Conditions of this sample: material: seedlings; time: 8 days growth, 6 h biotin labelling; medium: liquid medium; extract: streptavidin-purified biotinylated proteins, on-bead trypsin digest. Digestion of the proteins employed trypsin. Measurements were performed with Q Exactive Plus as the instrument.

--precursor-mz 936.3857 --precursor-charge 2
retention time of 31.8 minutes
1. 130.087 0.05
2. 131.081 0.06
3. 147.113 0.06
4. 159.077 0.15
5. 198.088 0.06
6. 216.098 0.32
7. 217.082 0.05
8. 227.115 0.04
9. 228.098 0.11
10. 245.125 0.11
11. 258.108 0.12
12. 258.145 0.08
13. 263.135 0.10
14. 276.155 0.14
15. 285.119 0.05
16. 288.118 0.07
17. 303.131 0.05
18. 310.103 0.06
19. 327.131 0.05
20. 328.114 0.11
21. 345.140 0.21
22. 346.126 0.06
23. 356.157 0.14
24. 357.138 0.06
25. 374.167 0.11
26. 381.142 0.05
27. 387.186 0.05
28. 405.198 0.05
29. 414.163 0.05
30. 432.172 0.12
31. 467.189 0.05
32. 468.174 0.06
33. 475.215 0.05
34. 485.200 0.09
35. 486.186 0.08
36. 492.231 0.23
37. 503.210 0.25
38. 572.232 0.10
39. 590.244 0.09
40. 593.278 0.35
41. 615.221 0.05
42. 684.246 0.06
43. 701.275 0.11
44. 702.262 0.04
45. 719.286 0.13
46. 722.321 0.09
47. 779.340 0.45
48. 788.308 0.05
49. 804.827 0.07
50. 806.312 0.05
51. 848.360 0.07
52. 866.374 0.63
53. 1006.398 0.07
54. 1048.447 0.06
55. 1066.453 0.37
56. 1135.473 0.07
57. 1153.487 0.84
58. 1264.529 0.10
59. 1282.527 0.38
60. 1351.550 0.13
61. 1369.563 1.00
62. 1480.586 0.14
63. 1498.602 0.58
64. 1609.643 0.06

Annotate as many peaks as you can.
y1 +K: 147.113
y2 +E: 276.155
y3 +E: 405.198
y4 +S: 492.231
y5 +T: 593.278
y6 +E: 722.321
y7 +G: 779.340
y8 +S: 866.374
y10 +EA: 1066.453
y11 +S: 1153.487
y12 +E: 1282.527
y13 +S: 1369.563
y14 +E: 1498.602
b2 +AS: 159.077
b4 +SQ: 374.167
b5 +E: 503.210
b6 +S: 590.244
b7 +E: 719.286
b8 +S: 806.312
b10 +EA: 1006.398
y1-17: 130.087
y2-18: 258.145
y3-18: 387.186
y8-18: 848.360
y10-18: 1048.447
y11-18: 1135.473
y12-18: 1264.529
y13-18: 1351.550
y14-18: 1480.586
y15-17: 1609.643
y15-18^2+: 804.827
b3-18: 228.098
b4-18: 356.157
b4-17: 357.138
b5-18: 485.200
b5-17: 486.186
b6-18: 572.232
b7-18: 701.275
b7-17: 702.262
b8-18: 788.308
a2: 131.081
a5: 475.215
internal SQ-18: 198.088
internal SQ: 216.098
internal ES: 217.082
internal QE: 258.108
internal SSQ-18: 285.119
internal SEA: 288.118
internal SSQ: 303.131
internal SQE-18: 327.131
internal ESE-18: 328.114
internal SQE: 345.140
internal ESE: 346.126
internal SSQE: 432.172

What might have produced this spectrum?
* ASSQESESEASGETSEEK | firm

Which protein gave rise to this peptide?
C2 domain-containing protein (Q9FJ58), residues 342 to 359 (other genes whose proteins hold it: 3).

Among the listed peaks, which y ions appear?
y1, y2, y3, y4, y5, y6, y7, y8, y10, y11, y12, y13 and y14.

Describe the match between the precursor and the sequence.
Taking 936.3849 as the calculated m/z, the error equals +0.9 ppm.

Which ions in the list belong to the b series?
b2, b4, b5, b6, b7, b8 and b10.